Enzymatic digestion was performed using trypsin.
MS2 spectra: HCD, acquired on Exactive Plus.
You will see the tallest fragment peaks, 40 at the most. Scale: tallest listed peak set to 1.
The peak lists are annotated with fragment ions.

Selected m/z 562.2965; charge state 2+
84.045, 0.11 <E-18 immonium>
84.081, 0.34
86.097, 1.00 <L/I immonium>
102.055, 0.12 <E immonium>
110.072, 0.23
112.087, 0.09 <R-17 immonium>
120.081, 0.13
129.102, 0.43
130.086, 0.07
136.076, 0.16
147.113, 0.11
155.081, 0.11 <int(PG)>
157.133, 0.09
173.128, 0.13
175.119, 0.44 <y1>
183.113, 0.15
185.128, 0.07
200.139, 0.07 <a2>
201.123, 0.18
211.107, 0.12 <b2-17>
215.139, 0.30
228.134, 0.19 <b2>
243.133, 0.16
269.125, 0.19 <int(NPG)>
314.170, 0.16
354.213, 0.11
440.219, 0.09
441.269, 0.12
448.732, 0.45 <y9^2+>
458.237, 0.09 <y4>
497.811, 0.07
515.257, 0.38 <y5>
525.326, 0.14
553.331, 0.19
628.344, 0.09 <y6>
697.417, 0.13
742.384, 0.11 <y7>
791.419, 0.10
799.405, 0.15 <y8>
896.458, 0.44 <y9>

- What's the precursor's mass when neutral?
  M = (m/z − 1.00728) × 2 = 1122.578 Da.

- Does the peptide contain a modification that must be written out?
  Negative.

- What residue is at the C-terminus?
  That is arginine (R).

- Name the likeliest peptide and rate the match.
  {"LNPGNIGGPER": "secure"}

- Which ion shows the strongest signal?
  The ion L/I immonium accounts for m/z 86.097: the immonium ion of leucine or isoleucine.

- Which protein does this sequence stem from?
  4-hydroxy-3-methylbut-2-en-1-yl diphosphate synthase (flavodoxin) (ispG, Q2RJN2), residues 103 to 113 (other genes whose proteins hold it: 1).

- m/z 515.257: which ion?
  At m/z 515.257 the ion is y5, which denotes the last 5 residues (GGPER), charge 1+.